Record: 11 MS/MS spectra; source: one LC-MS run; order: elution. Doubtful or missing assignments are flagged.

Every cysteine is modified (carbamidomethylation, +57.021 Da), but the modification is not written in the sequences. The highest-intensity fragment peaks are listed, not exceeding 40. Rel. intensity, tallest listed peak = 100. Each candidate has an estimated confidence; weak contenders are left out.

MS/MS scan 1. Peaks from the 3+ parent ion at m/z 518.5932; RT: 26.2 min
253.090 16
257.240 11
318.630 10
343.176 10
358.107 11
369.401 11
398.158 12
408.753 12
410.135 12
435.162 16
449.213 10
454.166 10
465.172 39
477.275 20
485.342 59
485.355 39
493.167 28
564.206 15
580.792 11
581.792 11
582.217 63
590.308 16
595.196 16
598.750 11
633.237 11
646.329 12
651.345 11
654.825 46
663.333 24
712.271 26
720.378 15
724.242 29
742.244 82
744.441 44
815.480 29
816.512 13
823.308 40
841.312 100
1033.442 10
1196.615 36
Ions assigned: y4+ (485.34), y6+ (744.44), y7+ (815.48), y10+ (1196.62), y11++ (663.33), y11-NH3++ (654.83)
Interpretation: DLEEDHACVPLKK
Assignment confidence: 90%
Also possible: -
Molecular formula: C66H108N18O23S; Calculated monoisotopic mass: 1552.7555 Da; Mass error: +1.4 ppm

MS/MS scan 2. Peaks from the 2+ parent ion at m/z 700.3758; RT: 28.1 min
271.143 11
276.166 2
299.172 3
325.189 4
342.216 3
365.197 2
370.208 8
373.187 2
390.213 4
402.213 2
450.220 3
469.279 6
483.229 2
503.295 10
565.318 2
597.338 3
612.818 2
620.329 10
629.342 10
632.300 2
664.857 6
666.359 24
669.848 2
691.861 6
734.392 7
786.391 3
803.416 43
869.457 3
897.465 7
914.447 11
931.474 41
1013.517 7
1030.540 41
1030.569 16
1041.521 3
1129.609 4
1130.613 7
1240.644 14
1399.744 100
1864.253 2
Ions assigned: y2+ (276.17), y3+ (390.21), y4+ (503.30), y5+ (666.36), y6+ (803.42), y6++ (402.21), y7+ (931.47), y8+ (1030.54), y9+ (1129.61), y9++ (565.32), y10++ (629.34), y11++ (664.86), b3+ (271.14), b4+ (370.21), b5+ (469.28), b6+ (597.34), b7+ (734.39), b8+ (897.47), y3-NH3+ (373.19), y6-NH3+ (786.39), y7-NH3+ (914.45), y8-NH3+ (1013.52), y10-NH3+ (1240.64), y10-H2O++ (620.33), a4+ (342.22), parent-NH3++ (691.86), parent+ (1399.74), int. AQV (299.17), int. VQH (365.20)
Interpretation: AAQVVQHYLNTR
Assignment confidence: 99%
Also possible: -
Molecular formula: C61H98N20O18; Calculated monoisotopic mass: 1398.7368 Da; Mass error: +0.2 ppm

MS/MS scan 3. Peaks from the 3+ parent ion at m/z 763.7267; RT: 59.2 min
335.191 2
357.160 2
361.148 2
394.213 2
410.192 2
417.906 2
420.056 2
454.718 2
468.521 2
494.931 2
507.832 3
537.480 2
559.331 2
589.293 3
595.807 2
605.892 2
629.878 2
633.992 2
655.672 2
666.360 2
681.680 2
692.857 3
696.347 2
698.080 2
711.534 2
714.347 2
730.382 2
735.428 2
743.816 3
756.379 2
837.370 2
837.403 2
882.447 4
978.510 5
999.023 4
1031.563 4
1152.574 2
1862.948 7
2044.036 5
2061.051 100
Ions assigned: y3+ (335.19), y7+ (735.43), y9+ (978.51), y11+ (1152.57), y16++ (882.45), y17+ (1862.95), y19+ (2061.05), y19-NH3+ (2044.04)
Interpretation: VEPTVM(ox)ILTHSSDQTLSVSTK
Assignment confidence: 90%
Also possible: -
Molecular formula: C97H165N25O36S; Calculated monoisotopic mass: 2288.1570 Da; Mass error: +0.6 ppm

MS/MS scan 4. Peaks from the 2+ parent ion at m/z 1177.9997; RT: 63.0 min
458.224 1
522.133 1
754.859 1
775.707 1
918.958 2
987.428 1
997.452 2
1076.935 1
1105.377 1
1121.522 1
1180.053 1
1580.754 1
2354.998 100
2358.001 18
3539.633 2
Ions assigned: y11+ (1121.52), y15+ (1580.75), y19++ (997.45), b4+ (522.13), parent+ (2355.00)
Interpretation: DMDCPGVCSVLGGSHISTYDGK
Assignment confidence: 60%
Also possible: -

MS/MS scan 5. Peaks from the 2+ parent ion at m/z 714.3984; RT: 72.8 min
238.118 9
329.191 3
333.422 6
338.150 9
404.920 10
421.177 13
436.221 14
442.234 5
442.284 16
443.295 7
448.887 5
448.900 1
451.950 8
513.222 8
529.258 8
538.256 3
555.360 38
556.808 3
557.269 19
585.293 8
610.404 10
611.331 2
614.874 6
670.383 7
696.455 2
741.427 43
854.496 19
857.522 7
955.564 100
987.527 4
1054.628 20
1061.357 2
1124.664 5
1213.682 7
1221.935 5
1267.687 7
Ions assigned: y3+ (329.19), y4+ (442.28), y5+ (555.36), y6+ (670.38), y7+ (741.43), y8+ (854.50), y9+ (955.56), y10+ (1054.63)
Interpretation: TANSVTIADLLPGR
Assignment confidence: 99%
Also possible: -
Molecular formula: C61H106N18O21; Calculated monoisotopic mass: 1426.7780 Da; Mass error: +3.0 ppm

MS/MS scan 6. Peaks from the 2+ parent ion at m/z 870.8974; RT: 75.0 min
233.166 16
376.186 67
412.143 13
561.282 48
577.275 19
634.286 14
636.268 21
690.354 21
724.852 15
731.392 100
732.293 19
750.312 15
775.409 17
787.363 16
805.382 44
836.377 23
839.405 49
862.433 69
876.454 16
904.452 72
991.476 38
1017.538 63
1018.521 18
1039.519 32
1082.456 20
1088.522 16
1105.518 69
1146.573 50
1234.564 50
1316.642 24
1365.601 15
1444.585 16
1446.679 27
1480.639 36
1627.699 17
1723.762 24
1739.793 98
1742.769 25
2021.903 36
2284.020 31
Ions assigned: y5+ (561.28), y7+ (731.39), y8+ (862.43), y9+ (991.48), y10+ (1105.52), y11+ (1234.56), y12+ (1365.60), y13+ (1480.64), y14+ (1627.70), b3+ (376.19), b5+ (636.27), b6+ (750.31), a2+ (233.17)
Interpretation: LFDMENEMGIDAVEK
Assignment confidence: 99%
Also possible: -
Molecular formula: C74H117N17O27S2; Calculated monoisotopic mass: 1739.7746 Da; Mass error: +3.2 ppm

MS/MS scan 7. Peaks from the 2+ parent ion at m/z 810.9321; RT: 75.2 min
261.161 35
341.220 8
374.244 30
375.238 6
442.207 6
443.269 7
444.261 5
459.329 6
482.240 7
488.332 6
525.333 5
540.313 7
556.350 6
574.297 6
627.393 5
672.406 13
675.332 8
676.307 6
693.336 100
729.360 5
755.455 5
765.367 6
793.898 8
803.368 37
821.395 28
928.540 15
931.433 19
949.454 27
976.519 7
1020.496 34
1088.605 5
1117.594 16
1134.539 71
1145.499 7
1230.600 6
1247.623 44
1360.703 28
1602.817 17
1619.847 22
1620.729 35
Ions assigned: y4+ (482.24), y6+ (693.34), y7+ (821.40), y8+ (949.45), y9+ (1020.50), y10+ (1134.54), y11+ (1247.62), y12+ (1360.70), b2+ (261.16), b3+ (374.24), b6+ (672.41), b8+ (928.54), y6-NH3+ (676.31), y11-NH3+ (1230.60), int. ILN (341.22), int. NAQQ (442.21)
Interpretation: FLILNAQQPNGMFK
Assignment confidence: 99%
Also possible: -
Molecular formula: C75H117N19O19S; Calculated monoisotopic mass: 1619.8494 Da; Mass error: +0.2 ppm

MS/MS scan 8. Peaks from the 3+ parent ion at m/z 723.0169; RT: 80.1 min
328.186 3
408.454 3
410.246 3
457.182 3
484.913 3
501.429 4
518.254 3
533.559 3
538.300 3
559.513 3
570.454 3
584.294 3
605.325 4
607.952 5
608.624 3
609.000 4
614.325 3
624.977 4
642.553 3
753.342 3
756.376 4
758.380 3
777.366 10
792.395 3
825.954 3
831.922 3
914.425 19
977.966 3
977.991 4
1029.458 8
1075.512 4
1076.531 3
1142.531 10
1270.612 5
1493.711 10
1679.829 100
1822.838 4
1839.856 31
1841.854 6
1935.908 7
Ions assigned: y4+ (605.33), y6+ (777.37), y7+ (914.43), y8+ (1029.46), y9+ (1142.53), y10+ (1270.61), y12++ (756.38), y14+ (1679.83), y15+ (1839.86), b3+ (328.19), y12-H2O+ (1493.71), y15-NH3+ (1822.84), y16-NH3+ (1935.91), int. HGDF (457.18), int. PAQLQ (538.30)
Interpretation: DVLCPAQLQLDHGDFWPR
Assignment confidence: 99%
Also possible: -
Molecular formula: C97H143N27O28S; Calculated monoisotopic mass: 2166.0317 Da; Mass error: -1.3 ppm

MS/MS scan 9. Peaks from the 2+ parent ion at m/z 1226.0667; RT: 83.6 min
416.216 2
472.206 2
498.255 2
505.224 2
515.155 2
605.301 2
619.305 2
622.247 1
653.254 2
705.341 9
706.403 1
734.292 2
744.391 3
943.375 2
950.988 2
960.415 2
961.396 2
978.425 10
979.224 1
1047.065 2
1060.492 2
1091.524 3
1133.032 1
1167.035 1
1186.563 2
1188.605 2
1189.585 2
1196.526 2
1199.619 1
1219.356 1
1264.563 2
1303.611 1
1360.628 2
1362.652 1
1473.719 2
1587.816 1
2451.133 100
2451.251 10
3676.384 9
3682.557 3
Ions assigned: y4+ (505.22), y6+ (705.34), y10+ (1188.61), y11+ (1303.61), y13+ (1473.72), y17++ (950.99), b9+ (978.43), b10+ (1091.52), b13+ (1360.63), y21-NH3++ (1167.04), b9-H2O+ (960.42), b9-NH3+ (961.40), parent+ (2451.13)
Interpretation: TSCSDVTNILGDPCLLSIDNEK
Assignment confidence: 90%
Also possible: -
Molecular formula: C100H167N27O40S2; Calculated monoisotopic mass: 2450.1305 Da; Mass error: -4.8 ppm

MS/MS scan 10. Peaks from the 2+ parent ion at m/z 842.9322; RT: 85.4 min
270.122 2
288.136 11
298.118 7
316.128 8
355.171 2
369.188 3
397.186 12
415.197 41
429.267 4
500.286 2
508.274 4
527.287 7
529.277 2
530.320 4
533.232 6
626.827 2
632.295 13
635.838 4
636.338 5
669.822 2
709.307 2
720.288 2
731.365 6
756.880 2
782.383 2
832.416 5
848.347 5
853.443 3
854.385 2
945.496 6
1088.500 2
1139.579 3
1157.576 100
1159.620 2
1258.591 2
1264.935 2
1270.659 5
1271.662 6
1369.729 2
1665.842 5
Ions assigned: y4+ (533.23), y5+ (632.30), y6+ (731.37), y7+ (832.42), y8+ (945.50), y10+ (1157.58), y11+ (1270.66), y11++ (635.84), y12+ (1369.73), b2+ (316.13), b3+ (415.20), b7+ (853.44), y11-H2O++ (626.83), b2-H2O+ (298.12), b3-H2O+ (397.19), a2+ (288.14), y11++ isotope (636.34), y11+ isotope (1271.66)
Interpretation: EWVIPDLTVVENDR
Assignment confidence: 99%
Also possible: -
Molecular formula: C75H117N19O25; Calculated monoisotopic mass: 1683.8468 Da; Mass error: +1.8 ppm

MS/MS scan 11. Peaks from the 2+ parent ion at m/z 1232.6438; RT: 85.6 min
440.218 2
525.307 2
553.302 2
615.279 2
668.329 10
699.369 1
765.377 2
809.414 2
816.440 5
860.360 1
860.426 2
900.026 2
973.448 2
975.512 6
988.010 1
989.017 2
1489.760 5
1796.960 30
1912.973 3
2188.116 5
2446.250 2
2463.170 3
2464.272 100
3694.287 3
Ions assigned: y7+ (809.41), y14+ (1489.76), y17+ (1796.96), y20+ (2188.12), b3+ (440.22), b4+ (553.30), b5+ (668.33), b6+ (765.38), b8+ (975.51), a4+ (525.31), parent+ (2464.27)
Interpretation: YLYIDPPLPGQGLEVGQYSNIK
Assignment confidence: 90%
Also possible: -
Molecular formula: C115H174N26O34; Calculated monoisotopic mass: 2463.2686 Da; Mass error: +1.8 ppm

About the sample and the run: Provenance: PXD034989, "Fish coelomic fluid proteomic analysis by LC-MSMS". Enzyme used for proteolysis: trypsin. Which instrument? timsTOF Pro.